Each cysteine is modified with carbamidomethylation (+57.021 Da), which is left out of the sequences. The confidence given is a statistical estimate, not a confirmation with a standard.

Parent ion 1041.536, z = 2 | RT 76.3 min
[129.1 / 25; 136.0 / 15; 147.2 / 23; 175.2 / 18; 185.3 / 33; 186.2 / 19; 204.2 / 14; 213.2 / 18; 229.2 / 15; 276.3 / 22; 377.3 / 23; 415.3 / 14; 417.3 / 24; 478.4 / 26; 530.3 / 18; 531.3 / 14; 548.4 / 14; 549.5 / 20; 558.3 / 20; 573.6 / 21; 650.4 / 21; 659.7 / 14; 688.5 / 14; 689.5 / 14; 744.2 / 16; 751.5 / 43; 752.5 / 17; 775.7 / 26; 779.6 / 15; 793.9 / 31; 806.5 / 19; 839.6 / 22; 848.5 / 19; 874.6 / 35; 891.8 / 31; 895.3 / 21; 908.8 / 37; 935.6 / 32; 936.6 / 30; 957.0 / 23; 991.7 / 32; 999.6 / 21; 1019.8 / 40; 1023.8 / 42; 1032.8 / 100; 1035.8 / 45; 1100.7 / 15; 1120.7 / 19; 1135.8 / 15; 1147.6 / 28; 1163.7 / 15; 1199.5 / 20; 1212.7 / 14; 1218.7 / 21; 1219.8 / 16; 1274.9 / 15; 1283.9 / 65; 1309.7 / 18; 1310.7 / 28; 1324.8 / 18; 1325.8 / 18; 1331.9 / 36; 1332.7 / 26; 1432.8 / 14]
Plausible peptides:
1. VRYEEELVEAITTATTEK - confident, 99%
PTMs: none
Matched intensity: 37%
Backbone bonds with an ion: 12 of 17
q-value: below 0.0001
Precursor neutral mass: 2081.057 Da
Stretches of unproven order: V1-E4, V8-E9
Fragment matches:
[129.1 / 25 (y1-18); 136.0 / 15 (immonium Y); 147.2 / 23 (y1); 175.2 / 18 (?); 185.3 / 33 (?); 186.2 / 19 (?); 204.2 / 14 (?); 213.2 / 18 (?); 229.2 / 15 (?); 276.3 / 22 (y2); 377.3 / 23 (y3); 415.3 / 14 (?); 417.3 / 24 (?); 478.4 / 26 (y4); 530.3 / 18 (b4-18); 531.3 / 14 (?); 548.4 / 14 (b4); 549.5 / 20 (y5); 558.3 / 20 (?); 573.6 / 21 (?); 650.4 / 21 (y6); 659.7 / 14 (?); 688.5 / 14 (?); 689.5 / 14 (?); 744.2 / 16 (?); 751.5 / 43 (y7); 752.5 / 17 (y7+i); 775.7 / 26 (?); 779.6 / 15 (?); 793.9 / 31 (?); 806.5 / 19 (b6); 839.6 / 22 (?); 848.5 / 19 (?); 874.6 / 35 (?); 891.8 / 31 (?); 895.3 / 21 (?); 908.8 / 37 (?); 935.6 / 32 (y9); 936.6 / 30 (?); 957.0 / 23 (?); 991.7 / 32 (?); 999.6 / 21 (?); 1019.8 / 40 (?); 1023.8 / 42 (?); 1032.8 / 100 (prec-18(2+)); 1035.8 / 45 (?); 1100.7 / 15 (?); 1120.7 / 19 (?); 1135.8 / 15 (?); 1147.6 / 28 (b9); 1163.7 / 15 (y11); 1199.5 / 20 (?); 1212.7 / 14 (?); 1218.7 / 21 (b10); 1219.8 / 16 (b10+i); 1274.9 / 15 (?); 1283.9 / 65 (?); 1309.7 / 18 (?); 1310.7 / 28 (?); 1324.8 / 18 (?); 1325.8 / 18 (?); 1331.9 / 36 (b11); 1332.7 / 26 (b11+i); 1432.8 / 14 (b12)]

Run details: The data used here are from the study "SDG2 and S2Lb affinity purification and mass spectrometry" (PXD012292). Organism: Arabidopsis thaliana. Affinity purification-mass spectrometry was used to identify proteins interacting with the Arabidopsis histone H3K4 methyltransferase SDG2 and the COMPASS-like subunit S2Lb. Immunoprecipitates from myc-SDG2 and S2Lb-GFP expressing seedlings were compared with wild-type seedling controls across biological replicates. Protease: trypsin. MS instrument: Orbitrap Fusion. Expect fragment mass errors of up to 0.5 m/z.